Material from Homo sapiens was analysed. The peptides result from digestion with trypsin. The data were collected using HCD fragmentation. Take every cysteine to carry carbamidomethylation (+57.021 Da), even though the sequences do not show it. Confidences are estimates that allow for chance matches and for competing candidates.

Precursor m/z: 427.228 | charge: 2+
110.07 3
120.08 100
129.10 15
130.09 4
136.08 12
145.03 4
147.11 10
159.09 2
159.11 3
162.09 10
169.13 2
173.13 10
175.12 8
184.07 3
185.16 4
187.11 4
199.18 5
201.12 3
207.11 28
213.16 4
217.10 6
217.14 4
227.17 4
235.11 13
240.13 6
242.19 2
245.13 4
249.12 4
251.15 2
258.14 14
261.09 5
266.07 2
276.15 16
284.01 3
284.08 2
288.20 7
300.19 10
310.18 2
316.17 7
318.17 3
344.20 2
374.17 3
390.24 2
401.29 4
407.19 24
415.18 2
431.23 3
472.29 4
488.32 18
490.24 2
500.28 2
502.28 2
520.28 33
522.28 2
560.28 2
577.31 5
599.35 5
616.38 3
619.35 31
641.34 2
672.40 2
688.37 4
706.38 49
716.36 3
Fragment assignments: 147.11 [y1+], 276.15 [y2+], 407.19 [y3+], 520.28 [y4+], 619.35 [y5+], 310.18 [y5++], 706.38 [y6+], 235.11 [b2+], 129.10 [y1-H2O+], 130.09 [y1-NH3+], 258.14 [y2-H2O+], 688.37 [y6-H2O+], 217.10 [b2-H2O+], 316.17 [b3-H2O+], 207.11 [a2+], 159.11 [int(SV-CO)], 185.16 [int(VL-CO)], 187.11 [int(SV)], 213.16 [int(VL)], 217.14 [int(LM-CO)], 245.13 [int(LM)], 261.09 [int(ME)], 300.19 [int(SVL)], 344.20 [int(VLM)], 374.17 [int(LME)], 431.23 [int(SVLM)], 120.08 [imm F]
Proposed peptides:
1. FSVLMEK [99%]
Modified residues: none | Monoisotopic mass: 852.4415 Da | Backbone bonds with an ion: 6 of 6 | Neutral mass: 852.441 Da